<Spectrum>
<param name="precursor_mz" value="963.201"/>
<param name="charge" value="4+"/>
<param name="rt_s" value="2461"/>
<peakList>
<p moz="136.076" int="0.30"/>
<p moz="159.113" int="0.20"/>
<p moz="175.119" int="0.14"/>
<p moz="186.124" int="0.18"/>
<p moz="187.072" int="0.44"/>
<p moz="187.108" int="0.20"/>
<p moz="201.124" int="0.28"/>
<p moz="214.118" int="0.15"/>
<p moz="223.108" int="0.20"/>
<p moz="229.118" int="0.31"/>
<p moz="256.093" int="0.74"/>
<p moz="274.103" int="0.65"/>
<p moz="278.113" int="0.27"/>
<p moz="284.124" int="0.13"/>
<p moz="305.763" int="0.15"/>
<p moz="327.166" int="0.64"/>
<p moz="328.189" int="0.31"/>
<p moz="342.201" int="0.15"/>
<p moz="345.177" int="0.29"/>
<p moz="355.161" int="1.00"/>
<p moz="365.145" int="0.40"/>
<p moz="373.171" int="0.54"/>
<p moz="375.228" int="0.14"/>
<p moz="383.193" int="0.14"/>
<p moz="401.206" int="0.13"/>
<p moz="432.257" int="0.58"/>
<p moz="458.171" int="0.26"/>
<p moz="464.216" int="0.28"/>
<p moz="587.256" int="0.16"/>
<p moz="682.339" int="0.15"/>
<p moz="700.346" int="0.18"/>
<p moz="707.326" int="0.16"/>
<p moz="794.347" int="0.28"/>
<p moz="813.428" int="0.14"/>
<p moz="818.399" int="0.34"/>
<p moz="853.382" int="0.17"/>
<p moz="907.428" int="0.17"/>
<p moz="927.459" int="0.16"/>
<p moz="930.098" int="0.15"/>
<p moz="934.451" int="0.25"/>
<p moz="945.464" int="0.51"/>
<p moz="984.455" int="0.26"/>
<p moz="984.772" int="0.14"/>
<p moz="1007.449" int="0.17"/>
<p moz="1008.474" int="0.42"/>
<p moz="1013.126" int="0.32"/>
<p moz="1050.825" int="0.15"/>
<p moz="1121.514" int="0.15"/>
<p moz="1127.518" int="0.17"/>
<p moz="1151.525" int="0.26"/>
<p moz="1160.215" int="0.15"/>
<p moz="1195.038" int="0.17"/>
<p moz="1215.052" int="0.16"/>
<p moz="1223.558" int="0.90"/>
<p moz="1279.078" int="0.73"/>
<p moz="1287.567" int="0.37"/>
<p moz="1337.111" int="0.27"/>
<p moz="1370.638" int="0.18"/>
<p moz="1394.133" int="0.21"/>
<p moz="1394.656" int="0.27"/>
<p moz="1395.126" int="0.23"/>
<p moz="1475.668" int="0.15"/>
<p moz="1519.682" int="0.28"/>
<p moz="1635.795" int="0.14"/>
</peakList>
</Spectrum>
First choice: ADSVVDLLSYNVQGSGETTYDHKNTFTLSC[Carbamidomethyl]DGSLR [99%]
Mods: carbamidomethylation on C30
Molecular formula: C163H253N45O61S
Calculated monoisotopic mass: 3848.7799 Da
Intensity explained: 73%
Cleavages seen: 20 of 34
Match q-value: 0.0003
Peak annotations:
Imm-Y	136.08
int. SV-CO	159.11
y1	175.12
int. NV-CO	186.12
b2	187.07
int. SV	187.11
int. LS	201.12
int. NV	214.12
int. DL	229.12
b3-H2O	256.09
b3	274.10
int. YN	278.11
int. VDL	328.19
int. DLL	342.20
a4	345.18
b4-H2O	355.16
int. SYN	365.15
b4	373.17
y3	375.23
int. DSVV	401.21
y4	432.26
int. SYNV	464.22
b7-H2O	682.34
b7	700.35
y7	794.35
b8	813.43
y14++	818.40
y8	907.43
y9	1008.47
y27+++	1013.13
y28+++	1050.83
y20++	1151.53
y21++	1195.04
y22-NH3++	1215.05
y22++	1223.56
y23-NH3++	1279.08
y23++	1287.57
y24++	1337.11
y12	1370.64
y25++	1394.13
y26++	1475.67
y14	1635.80

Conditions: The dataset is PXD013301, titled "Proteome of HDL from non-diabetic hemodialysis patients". This sample is of Homo sapiens origin. The study characterises the protein composition of HDL particles isolated from plasma of non-diabetic hemodialysis patients and compares it with HDL from healthy potential kidney donors. Label-free quantification identifies HDL proteins that are more or less abundant in hemodialysis patients. Sample conditions: material: HDL from plasma; clinical group: healthy control (potential kidney donor). Protease: trypsin. Acquired on Q Exactive.